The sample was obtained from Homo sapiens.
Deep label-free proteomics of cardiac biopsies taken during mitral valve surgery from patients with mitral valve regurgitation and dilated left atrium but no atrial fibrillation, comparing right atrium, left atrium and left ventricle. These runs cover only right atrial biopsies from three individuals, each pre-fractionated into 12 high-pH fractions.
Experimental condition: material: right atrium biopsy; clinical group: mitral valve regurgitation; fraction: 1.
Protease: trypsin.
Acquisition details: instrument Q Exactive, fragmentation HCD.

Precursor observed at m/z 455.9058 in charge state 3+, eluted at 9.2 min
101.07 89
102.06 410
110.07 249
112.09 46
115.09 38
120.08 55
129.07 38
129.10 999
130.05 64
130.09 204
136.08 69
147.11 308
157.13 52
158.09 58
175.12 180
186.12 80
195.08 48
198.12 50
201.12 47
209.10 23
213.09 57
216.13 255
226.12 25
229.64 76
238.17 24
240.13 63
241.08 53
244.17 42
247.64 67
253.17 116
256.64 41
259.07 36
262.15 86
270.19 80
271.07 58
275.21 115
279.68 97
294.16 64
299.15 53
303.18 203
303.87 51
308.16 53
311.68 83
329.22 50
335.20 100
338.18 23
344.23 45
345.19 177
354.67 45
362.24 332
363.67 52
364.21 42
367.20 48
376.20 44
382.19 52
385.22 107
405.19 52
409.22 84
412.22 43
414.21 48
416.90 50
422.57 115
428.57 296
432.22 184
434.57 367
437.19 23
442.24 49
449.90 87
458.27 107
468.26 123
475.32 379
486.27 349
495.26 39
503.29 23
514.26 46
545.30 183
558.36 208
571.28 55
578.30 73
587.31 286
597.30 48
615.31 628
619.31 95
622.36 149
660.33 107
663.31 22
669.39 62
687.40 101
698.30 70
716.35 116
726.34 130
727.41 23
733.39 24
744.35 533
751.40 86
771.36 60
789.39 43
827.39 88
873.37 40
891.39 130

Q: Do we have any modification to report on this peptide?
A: The answer is yes: oxidation on M7.

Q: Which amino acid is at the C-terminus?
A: Lysine, i.e. K.

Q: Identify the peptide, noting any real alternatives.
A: LRDTEEM[Oxidation]LSKK
Match probability: 99%

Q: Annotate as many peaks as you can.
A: y1-H2O at 129.10, b5 at 615.31, b6 at 744.35, imm(E) at 102.06, y4 at 475.32, precursor-CH4SO(3+) at 434.57, b4 at 486.27, y3 at 362.24, y1 at 147.11, a5 at 587.31, y5-CH4SO at 558.36, y1-NH3 at 130.09, y5 at 622.36, b7 at 891.39, b6-H2O at 726.34, b4-H2O at 468.26, b2-NH3 at 253.17, a6 at 716.35, y2 at 275.21, a4 at 458.27, b3 at 385.22, y6-CH4SO at 687.40, y5-CH4SO(2+) at 279.68, b7-CH4SO at 827.39, precursor-H2O(3+) at 449.90, y6 at 751.40, y5(2+) at 311.68, b2 at 270.19, b5-H2O(2+) at 299.15, b5(2+) at 308.16, b6-H2O(2+) at 363.67, internal-LSK at 329.22, b5-H2O at 597.30, y6-H2O(2+) at 367.20, imm(R-NH3) at 112.09, y3-H2O at 344.23, y6(2+) at 376.20, b7-H2O at 873.37, y4(2+) at 238.17, y6-H2O at 733.39, b7-H2O(2+) at 437.19

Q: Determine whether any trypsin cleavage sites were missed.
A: The missed-cleavage count is 2, with no cut after R2 and K10.

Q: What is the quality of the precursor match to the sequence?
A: The expected m/z is 455.9063, making the error -1.0 ppm.

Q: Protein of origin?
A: Charged multivesicular body protein 4b (CHMP4B, Q9H444), residues 29 to 39.

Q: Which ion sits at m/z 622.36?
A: The identity of the m/z 622.36 peak is y5: the last 5 residues (MLSKK), charge 1+.